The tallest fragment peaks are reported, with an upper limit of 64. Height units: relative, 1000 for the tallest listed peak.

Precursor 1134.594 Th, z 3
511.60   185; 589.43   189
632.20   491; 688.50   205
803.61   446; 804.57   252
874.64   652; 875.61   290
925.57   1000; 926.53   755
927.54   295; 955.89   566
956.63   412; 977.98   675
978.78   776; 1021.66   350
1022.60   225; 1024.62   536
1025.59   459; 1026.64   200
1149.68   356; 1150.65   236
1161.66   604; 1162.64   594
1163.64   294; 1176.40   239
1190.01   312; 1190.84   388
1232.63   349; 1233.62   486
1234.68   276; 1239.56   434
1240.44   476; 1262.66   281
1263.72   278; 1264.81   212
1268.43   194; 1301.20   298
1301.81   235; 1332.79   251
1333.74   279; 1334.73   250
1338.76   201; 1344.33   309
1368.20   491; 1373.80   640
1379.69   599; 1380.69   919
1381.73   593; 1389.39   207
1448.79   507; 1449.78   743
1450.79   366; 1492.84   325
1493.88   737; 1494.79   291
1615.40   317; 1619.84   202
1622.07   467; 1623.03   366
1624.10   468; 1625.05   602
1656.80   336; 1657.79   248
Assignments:
925.57: y8+
1024.62: y9+
1161.66: y10+
1232.63: y11+
1379.69: y12+
1492.84: y13+
977.98: y17++
589.43: b3+
688.50: b4+
803.61: b5+
874.64: b6+
1021.66: b7+
511.60: b7++
1149.68: b8+
1262.66: b9+
1333.74: b10+
1448.79: b11+
955.89: b15++
1190.01: b19++
1239.56: b20++
804.57: b5+ 13C
875.61: b6+ 13C
926.53: y8+ 13C
1022.60: b7+ 13C
1150.65: b8+ 13C
1263.72: b9+ 13C
1334.73: b10+ 13C
Candidate: [TMTpro]-LGNVDAFQLADGLQYIFAHVGQLTGMYR
Chance of being right: 0.99
Mods: a TMTpro tag on the N-terminus
Calculated mass: 3400.7563 Da
Intensity explained: 42%
Protein's organism: Homo sapiens
Observed mass: 3400.760 Da
Stretches of unproven order: L1-N3, G12-Y15, G21-R28

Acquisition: Origin (species): Homo sapiens. Sample details: strain: HEK293T; material: cultured cells; extract: AHA-labelled newly synthesized proteins, streptavidin enrichment. Proteolysis: trypsin. The peptide ions were fragmented by CID; the mass spectrometer was Orbitrap Fusion Lumos. Fragments were measured at unit resolution, so match them within 0.5 m/z.